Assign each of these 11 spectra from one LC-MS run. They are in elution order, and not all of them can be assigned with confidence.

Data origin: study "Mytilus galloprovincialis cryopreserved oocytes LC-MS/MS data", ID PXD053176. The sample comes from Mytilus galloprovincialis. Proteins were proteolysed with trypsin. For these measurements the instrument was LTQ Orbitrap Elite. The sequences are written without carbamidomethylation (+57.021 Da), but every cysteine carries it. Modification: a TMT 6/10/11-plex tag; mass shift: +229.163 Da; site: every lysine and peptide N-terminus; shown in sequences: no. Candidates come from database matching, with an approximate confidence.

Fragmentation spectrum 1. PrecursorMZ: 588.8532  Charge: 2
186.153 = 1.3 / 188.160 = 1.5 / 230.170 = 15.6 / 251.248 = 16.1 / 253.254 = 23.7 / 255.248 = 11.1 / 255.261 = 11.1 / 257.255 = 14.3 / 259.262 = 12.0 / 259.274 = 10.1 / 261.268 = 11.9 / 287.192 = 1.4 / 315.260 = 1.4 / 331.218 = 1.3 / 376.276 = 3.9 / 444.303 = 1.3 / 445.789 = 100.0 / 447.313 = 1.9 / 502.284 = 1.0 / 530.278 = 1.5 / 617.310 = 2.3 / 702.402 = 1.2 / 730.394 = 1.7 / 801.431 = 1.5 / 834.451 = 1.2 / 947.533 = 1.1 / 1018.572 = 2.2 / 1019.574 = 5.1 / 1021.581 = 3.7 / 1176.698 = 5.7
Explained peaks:
230.170,intact tag
287.192,b1
376.276,y1
447.313,y2
502.284,a4
530.278,b4
617.310,b5
702.402,a6
730.394,b6
801.431,b7
1176.698,precursor
ID: GGGESLAK 0.70 or GNTDIAK 0.15
The fragments do not clearly separate these candidates.

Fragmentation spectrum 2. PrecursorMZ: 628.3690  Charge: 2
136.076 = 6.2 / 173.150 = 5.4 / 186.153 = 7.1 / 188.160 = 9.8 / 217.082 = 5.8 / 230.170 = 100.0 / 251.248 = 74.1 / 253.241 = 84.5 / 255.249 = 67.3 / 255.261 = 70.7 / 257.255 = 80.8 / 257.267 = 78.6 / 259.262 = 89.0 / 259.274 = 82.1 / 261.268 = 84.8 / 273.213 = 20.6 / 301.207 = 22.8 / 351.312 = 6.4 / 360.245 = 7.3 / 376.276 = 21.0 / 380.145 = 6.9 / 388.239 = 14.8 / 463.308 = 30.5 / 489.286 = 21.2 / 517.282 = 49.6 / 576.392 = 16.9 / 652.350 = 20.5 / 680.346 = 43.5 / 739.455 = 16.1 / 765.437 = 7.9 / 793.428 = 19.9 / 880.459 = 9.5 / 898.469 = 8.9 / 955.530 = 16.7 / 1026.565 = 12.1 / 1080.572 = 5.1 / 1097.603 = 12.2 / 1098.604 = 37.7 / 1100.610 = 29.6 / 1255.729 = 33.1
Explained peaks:
136.076,imm Y
230.170,intact tag
273.213,a1
301.207,b1
360.245,a2
376.276,y1
380.145,internal SEY
388.239,b2
463.308,y2
489.286,a3
517.282,b3
576.392,y3
652.350,a4
680.346,b4
739.455,y4
765.437,a5
793.428,b5
880.459,b6
955.530,y6
1255.729,precursor
ID: ASEYLSK 0.99
Chemical formula: C51[13C]8H96N10[15N]2O17
Mass error: +0.7 ppm
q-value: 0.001

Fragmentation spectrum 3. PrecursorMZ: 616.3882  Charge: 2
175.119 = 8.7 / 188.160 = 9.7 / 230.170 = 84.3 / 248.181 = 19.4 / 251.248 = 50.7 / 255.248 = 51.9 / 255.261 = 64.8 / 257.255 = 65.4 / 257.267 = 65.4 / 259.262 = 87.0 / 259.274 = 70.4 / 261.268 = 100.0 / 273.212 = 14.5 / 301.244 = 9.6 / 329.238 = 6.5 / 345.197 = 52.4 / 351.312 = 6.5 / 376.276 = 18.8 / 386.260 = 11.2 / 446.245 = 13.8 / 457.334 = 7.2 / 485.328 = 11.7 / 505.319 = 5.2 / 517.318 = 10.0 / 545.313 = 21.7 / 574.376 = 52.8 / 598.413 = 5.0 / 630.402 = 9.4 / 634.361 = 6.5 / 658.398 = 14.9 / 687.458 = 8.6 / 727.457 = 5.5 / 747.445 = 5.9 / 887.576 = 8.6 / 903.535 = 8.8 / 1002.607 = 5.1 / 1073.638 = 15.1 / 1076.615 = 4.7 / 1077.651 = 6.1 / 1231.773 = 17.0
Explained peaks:
230.170,intact tag
301.244,a1
329.238,b1
376.276,y1
386.260,b2
457.334,a3
485.328,b3
505.319,y2
598.413,b4
634.361,y3
727.457,b5
747.445,y4
903.535,y6
1231.773,precursor
ID: VGVIEEK 0.90
Chemical formula: C50[13C]8H100N10[15N]2O16
Mass error: +2.4 ppm
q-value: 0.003

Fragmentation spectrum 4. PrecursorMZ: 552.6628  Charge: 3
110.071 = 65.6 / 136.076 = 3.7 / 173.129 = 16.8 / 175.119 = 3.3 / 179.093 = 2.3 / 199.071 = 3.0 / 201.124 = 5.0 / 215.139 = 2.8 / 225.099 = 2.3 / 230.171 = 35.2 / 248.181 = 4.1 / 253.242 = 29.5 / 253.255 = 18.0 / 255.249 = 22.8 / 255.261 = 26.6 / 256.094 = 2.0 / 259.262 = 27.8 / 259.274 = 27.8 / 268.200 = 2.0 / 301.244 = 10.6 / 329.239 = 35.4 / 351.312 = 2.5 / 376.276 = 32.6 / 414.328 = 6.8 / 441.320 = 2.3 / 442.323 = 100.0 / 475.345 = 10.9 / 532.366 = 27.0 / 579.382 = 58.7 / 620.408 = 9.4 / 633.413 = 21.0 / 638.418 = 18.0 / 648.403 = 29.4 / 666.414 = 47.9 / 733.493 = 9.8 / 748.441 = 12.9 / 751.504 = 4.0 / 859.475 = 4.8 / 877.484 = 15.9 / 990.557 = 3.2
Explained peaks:
110.071,imm H
173.129,internal SI-CO
201.124,internal SI
225.099,internal HS
230.171,intact tag
301.244,a1
329.239,b1
376.276,y1
414.328,a2
442.323,b2
475.345,y2
532.366,y3
579.382,b3
633.413,y4
638.418,a4
648.403,b4-H2O
666.414,b4
748.441,y5
859.475,y6-H2O
877.484,y6
ID: VLHSIEDTGVK 0.99
Chemical formula: C68[13C]8H128N16[15N]2O22
Mass error: +0.4 ppm
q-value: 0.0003
Taxon: Mytilus galloprovincialis

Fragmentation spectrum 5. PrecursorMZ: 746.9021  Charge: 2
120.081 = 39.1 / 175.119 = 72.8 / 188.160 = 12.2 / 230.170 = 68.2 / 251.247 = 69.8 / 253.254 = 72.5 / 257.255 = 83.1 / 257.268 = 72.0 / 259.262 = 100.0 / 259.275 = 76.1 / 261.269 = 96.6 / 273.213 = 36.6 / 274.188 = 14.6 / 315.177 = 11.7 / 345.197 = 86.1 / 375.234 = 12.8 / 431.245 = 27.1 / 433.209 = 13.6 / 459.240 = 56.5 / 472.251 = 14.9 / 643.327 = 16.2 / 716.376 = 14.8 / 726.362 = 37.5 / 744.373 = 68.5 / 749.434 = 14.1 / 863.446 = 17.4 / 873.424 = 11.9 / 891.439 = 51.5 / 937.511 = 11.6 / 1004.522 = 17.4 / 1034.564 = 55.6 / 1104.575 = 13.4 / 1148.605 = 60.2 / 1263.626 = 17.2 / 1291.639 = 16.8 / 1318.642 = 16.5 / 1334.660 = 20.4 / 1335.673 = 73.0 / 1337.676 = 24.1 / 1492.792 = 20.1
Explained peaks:
120.081,imm F
175.119,y1
230.170,intact tag
274.188,y2
345.197,b1
375.234,y3
431.245,a2
433.209,internal PSTF
459.240,b2
472.251,y4-NH3
643.327,b4
716.376,a5
726.362,b5-H2O
744.373,b5
749.434,y6
863.446,a6
873.424,b6-H2O
891.439,b6
937.511,y8
1004.522,b7
1034.564,y9
1148.605,y10
1492.792,precursor
ID: DNPSTFINTVR 0.99
Chemical formula: C62[13C]4H106N17[15N]O21
Mass error: +0.8 ppm
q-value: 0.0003
Taxon: Mytilus galloprovincialis

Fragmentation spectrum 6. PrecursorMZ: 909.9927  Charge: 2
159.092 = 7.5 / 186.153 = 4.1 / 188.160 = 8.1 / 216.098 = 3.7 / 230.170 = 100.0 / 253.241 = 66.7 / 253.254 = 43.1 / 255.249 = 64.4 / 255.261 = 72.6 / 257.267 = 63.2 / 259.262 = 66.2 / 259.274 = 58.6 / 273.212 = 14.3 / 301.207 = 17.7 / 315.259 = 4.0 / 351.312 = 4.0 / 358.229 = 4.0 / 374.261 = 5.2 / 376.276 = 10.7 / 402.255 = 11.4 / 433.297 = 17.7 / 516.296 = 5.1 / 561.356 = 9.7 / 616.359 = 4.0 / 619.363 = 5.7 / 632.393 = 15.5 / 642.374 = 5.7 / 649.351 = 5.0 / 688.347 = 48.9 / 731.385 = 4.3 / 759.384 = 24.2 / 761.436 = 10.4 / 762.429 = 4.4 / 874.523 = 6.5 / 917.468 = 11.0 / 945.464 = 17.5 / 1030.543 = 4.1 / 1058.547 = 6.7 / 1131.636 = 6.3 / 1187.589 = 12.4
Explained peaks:
159.092,imm W
230.170,intact tag
273.212,a1
301.207,b1
374.261,a2
376.276,y1
402.255,b2
433.297,y2
516.296,b3
561.356,y3
632.393,y4
688.347,b5
731.385,a6
759.384,b6
761.436,y5
874.523,y6
917.468,a7
945.464,b7
1058.547,b8
1131.636,y8
1187.589,b9
ID: ATNGDAWLEAQGK 0.99
Chemical formula: C74[13C]8H129N19[15N]2O25
Mass error: +1.7 ppm
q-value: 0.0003
Taxon: Mytilus galloprovincialis

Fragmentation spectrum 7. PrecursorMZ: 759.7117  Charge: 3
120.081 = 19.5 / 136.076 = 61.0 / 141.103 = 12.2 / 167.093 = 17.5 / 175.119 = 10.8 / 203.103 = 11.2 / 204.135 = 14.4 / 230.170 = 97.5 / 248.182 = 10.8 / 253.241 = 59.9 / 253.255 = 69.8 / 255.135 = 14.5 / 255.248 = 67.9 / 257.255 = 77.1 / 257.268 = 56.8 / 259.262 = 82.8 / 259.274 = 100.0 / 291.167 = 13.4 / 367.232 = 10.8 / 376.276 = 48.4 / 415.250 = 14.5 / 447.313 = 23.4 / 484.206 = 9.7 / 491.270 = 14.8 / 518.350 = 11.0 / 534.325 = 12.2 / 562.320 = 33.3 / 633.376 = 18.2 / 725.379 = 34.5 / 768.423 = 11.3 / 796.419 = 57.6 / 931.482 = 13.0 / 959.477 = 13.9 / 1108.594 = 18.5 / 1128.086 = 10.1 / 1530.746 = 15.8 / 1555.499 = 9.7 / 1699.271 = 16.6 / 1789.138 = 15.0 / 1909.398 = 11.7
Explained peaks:
120.081,imm F
136.076,imm Y
230.170,intact tag
376.276,y1
415.250,b2
447.313,y2
518.350,y3
534.325,a3
562.320,b3
633.376,y4
725.379,b4
768.423,a5
796.419,b5
931.482,a6
959.477,b6
ID: GQFYAYVDGNNGEDAAK 0.99
Chemical formula: C95[13C]8H151N23[15N]2O33
Mass error: +0.8 ppm
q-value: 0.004
Taxon: Mytilus galloprovincialis

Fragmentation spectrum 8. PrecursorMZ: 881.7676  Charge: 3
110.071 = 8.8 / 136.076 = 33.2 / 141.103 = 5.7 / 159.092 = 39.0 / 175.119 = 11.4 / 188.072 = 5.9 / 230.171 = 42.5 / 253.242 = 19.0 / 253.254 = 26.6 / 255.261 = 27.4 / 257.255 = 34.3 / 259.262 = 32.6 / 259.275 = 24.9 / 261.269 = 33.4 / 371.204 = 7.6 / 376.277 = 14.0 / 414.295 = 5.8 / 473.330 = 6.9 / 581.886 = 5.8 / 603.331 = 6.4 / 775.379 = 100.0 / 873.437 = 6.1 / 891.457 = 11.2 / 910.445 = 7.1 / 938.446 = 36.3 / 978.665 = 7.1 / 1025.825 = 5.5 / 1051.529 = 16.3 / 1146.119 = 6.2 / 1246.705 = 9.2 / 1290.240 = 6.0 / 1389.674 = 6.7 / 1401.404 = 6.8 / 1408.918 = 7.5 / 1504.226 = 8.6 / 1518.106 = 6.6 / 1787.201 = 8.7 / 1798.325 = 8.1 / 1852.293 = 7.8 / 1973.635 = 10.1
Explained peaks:
136.076,imm Y
159.092,imm W
175.119,y1
230.171,intact tag
371.204,y3-NH3
603.331,b5
775.379,b7
873.437,y8-H2O
891.457,y8
910.445,a8
938.446,b8
1051.529,b9
1389.674,y13-NH3
ID: ATGGSGDYIWSSNNLDTTSVNVR 0.90
Chemical formula: C109[13C]4H176N31[15N]O41
Mass error: +1.3 ppm
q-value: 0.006
Taxon: Mytilus galloprovincialis

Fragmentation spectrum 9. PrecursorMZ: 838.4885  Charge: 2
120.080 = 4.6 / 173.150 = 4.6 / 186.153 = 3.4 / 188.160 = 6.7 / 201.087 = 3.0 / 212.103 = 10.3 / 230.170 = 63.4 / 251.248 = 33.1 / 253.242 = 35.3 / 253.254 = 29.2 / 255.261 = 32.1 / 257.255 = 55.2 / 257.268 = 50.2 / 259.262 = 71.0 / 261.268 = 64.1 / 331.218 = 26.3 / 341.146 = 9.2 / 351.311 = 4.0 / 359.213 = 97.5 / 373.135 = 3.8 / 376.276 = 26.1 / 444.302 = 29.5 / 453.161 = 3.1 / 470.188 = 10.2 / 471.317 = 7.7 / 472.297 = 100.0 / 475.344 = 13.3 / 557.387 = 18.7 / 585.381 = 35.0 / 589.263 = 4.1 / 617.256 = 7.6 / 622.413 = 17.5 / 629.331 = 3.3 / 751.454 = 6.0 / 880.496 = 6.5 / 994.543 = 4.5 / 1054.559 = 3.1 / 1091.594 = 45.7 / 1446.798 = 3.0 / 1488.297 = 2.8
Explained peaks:
120.080,imm F
212.103,internal PN
230.170,intact tag
331.218,a1
341.146,internal PNE
359.213,b1
373.135,internal NEE
376.276,y1
444.302,a2
470.188,internal PNEE
472.297,b2
475.344,y2
557.387,a3
585.381,b3
617.256,internal PNEEF
622.413,y3
751.454,y4
880.496,y5
994.543,y6
1054.559,b7
1091.594,y7
ID: ELIPNEEFVK 0.99
Chemical formula: C72[13C]8H128N14[15N]2O22
Mass error: +1.6 ppm
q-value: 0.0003
Taxon: Mytilus galloprovincialis

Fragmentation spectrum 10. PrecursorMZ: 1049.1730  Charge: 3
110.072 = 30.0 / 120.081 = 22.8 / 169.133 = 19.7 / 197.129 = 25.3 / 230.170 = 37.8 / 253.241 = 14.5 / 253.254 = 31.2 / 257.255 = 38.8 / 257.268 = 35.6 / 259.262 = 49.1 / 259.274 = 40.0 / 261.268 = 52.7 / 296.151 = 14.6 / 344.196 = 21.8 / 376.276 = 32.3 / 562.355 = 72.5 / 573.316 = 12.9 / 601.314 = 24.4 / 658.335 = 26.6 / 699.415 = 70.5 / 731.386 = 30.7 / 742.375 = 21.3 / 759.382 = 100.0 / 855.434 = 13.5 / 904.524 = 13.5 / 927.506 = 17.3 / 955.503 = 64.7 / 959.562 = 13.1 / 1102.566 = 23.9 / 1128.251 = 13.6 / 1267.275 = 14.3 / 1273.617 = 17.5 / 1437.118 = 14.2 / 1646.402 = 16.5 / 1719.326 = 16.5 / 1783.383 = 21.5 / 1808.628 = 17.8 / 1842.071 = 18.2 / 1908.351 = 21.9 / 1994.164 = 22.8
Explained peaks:
110.072,imm H
120.081,imm F
169.133,internal PV-CO
197.129,internal PV
230.170,intact tag
344.196,internal PVF
376.276,y1
562.355,y2
573.316,a4
601.314,b4
658.335,b5
699.415,y3
731.386,a6
759.382,b6
927.506,a8
955.503,b8
959.562,y5
1102.566,b9
ID: DAGQGTPVFVDESDDCTYFIHWK 0.90
Chemical formula: C136[13C]8H207N31[15N]2O44S
Mass error: +2.1 ppm
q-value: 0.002
Taxon: Mytilus galloprovincialis

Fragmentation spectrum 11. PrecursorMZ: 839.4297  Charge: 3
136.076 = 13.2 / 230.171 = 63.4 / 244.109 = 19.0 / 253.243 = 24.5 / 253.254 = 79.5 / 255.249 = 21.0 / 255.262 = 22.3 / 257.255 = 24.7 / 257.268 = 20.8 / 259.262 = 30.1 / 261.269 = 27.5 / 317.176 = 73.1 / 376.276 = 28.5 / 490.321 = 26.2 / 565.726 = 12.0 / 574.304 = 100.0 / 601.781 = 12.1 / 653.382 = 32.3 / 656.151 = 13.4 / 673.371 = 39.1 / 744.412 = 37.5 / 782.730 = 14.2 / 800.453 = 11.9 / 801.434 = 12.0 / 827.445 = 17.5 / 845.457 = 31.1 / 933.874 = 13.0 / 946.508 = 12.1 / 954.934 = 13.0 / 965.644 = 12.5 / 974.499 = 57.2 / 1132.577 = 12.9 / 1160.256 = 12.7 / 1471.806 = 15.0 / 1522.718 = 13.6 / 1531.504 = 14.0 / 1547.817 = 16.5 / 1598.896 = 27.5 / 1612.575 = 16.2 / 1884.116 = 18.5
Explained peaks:
136.076,imm Y
230.171,intact tag
376.276,y1
490.321,y2
574.304,b4
653.382,y3
673.371,b5
744.412,b6
800.453,y4
827.445,b7-H2O
845.457,b7
946.508,a8
974.499,b8
ID: ATGDVATEWGQLEEFYNK 0.99
Chemical formula: C108[13C]8H172N24[15N]2O36
Mass error: +1.4 ppm
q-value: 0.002
Taxon: Mytilus galloprovincialis